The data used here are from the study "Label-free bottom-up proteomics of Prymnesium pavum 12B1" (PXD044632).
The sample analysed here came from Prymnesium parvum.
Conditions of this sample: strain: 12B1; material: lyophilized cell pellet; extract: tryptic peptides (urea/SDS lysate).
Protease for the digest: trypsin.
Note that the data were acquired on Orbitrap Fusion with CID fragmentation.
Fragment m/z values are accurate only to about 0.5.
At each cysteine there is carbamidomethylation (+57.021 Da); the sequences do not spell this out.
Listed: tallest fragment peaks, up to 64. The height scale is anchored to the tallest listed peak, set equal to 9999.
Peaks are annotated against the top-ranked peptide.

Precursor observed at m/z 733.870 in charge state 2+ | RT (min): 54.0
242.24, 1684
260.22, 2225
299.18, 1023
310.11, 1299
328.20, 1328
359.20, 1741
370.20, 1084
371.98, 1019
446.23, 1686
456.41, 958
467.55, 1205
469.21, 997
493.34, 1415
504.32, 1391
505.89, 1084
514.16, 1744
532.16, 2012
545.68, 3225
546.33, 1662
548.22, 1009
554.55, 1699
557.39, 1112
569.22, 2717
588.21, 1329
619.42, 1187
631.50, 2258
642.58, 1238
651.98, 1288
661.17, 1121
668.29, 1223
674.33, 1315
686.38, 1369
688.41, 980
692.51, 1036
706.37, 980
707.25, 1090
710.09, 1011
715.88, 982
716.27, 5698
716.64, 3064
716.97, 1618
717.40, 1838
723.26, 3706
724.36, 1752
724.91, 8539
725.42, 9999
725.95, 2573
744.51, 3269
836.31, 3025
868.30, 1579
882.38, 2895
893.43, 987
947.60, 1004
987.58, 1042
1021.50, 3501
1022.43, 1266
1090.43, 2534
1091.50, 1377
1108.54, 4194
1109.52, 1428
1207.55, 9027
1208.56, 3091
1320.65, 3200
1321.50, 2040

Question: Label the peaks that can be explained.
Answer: 260.22 y(2), 359.20 y(3), 446.23 y(4), 631.50 y(6), 744.51 y(7), 723.26 b(5), 836.31 b(6), 893.43 b(7), 1021.50 b(8), 1108.54 b(9), 1207.55 b(10), 1320.65 b(11), 242.24 y(2)-H2O, 557.39 y(5)-NH3, 299.18 b(2)-H2O, 706.37 b(5)-NH3, 1090.43 b(9)-H2O, 724.91 precursor-H2O 2+, 724.36 b(5) M+1, 1022.43 b(8) M+1, 1109.52 b(9) M+1, 1208.56 b(10) M+1, 1321.50 b(11) M+1

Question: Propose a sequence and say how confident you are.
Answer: RCNYELGQSVLK
Estimated probability: 98%
Other contenders: nothing close

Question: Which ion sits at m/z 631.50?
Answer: At m/z 631.50: y(6), corresponding to the last 6 residues (GQSVLK), charge 1+.

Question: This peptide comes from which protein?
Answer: Phospholipid scramblase (AB1Y20_003080, A0AB34JD23), residues 62 to 73.

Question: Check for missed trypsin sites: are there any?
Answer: Uncut after R1; total 1.